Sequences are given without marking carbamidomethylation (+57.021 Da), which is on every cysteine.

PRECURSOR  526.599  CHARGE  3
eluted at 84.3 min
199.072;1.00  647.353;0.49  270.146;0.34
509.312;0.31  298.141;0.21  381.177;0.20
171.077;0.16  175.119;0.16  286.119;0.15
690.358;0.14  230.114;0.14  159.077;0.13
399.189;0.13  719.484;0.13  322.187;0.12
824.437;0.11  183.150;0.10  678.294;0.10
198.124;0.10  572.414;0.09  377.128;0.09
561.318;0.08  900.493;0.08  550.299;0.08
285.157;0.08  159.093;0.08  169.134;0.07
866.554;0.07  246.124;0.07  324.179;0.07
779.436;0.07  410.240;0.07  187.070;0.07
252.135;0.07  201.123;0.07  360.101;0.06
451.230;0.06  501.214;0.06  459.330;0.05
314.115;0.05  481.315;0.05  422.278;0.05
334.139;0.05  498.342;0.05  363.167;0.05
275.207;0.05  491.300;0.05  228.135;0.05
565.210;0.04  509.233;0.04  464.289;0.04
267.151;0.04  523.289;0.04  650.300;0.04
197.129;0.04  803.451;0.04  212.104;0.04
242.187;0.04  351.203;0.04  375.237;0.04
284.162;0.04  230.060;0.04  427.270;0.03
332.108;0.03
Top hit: KCEM(+15.99)IPIEWVTR (0.90)
Molecular formula: C69H112N18O20S2 | Intensity explained: 15% | Bond coverage: 7 of 11 | Precursor neutral mass: 1576.775 Da
What each peak is:
175.119	y1
690.358	y5
824.437	b7-CH4SO
678.294	b5
561.318	y4
900.493	y7
159.093	immonium W
501.214	b4-CH4SO
565.210	b4
509.233	b8^2+
650.300	a5
803.451	y6
375.237	y3
Apparently also in the isolation window: DAFFIALKK/2 at m/z 526.81, with b2 187.070, y2 275.207, b3 334.139, y4 459.330, y5 572.414, y6 719.484, y7 866.554

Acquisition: Taxon: Bombyx mori. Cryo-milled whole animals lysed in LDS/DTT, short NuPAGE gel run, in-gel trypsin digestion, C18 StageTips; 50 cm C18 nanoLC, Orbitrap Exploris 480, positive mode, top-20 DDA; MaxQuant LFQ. Sample details: material: whole animal; time: egg, freshly laid (white); stage: egg. Protein digestion was performed with trypsin. The instrument was Orbitrap Exploris 480, and the fragmentation method was HCD.